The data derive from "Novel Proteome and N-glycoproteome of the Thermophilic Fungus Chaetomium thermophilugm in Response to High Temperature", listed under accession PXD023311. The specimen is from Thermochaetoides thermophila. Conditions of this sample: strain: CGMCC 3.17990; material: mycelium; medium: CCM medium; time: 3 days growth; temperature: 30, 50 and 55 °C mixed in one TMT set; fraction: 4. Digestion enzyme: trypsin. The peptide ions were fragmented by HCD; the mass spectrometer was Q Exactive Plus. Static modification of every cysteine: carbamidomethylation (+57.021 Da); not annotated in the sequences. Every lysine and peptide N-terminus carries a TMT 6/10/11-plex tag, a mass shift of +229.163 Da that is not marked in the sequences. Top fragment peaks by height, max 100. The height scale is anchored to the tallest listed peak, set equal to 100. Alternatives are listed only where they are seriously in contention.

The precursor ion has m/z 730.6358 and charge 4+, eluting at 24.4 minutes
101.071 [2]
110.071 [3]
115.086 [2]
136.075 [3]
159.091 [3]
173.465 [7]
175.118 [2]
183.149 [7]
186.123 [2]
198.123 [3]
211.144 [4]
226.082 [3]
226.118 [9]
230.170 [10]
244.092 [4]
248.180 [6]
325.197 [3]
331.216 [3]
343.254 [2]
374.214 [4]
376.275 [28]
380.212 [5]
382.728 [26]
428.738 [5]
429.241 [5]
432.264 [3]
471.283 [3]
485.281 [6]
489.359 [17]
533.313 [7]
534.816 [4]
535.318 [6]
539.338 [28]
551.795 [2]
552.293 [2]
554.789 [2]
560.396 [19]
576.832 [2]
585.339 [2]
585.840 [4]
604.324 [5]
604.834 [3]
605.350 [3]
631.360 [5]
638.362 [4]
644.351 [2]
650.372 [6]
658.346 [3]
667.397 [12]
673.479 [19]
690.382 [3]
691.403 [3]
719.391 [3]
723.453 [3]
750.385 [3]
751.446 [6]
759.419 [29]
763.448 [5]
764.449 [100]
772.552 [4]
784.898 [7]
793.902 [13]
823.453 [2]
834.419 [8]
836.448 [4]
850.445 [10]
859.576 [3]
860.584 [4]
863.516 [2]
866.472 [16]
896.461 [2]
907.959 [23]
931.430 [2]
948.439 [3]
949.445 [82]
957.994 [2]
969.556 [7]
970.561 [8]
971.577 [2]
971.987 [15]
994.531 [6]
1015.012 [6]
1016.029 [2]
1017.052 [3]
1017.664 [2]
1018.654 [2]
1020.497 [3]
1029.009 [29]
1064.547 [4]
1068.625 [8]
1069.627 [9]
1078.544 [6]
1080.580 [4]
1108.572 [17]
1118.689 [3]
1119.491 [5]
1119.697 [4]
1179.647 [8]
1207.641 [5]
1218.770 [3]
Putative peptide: TTTWDDPRLPSSLDQNVPQYK (0.99)
Modified residues: only the fixed ones | Molecular formula: C124[13C]8H205N31[15N]2O41 | Explained intensity: 57% | Taxon: Chaetomium thermophilum | Order not shown by the fragments: P7-L9, P10-S11
Peak labels:
376.275  y1
539.338  y2
667.397  y3
764.449  y4
382.728  y4++
863.516  y5
331.216  b1
432.264  b2
533.313  b3
719.391  b4
834.419  b5
949.445  b6
658.346  b9++
750.385  b11++
793.902  b12++
850.445  b13++
907.959  b14++
971.987  b15++
1029.009  b16++
1078.544  b17++
650.372  y3-NH3
374.214  y4-NH3++
931.430  b6-H2O
784.898  b12-H2O++
1020.497  b16-NH3++
183.149  internal LP-CO
198.123  internal PQ-CO
211.144  internal LP
226.118  internal PQ
244.092  internal DQ
638.362  internal PRLPSS
101.071  immonium Q
136.075  immonium Y
159.091  immonium W
230.170  whole tag
Probable second peptide in the scan: TATQQPIVTGTSVIAIK (3+, m/z 729.44): y2 489.359, y3 560.396, b4 631.360, y4 673.479, b5 759.419, y5 772.552, y6 859.576, b7 969.556, b8 1068.625, y9 1118.689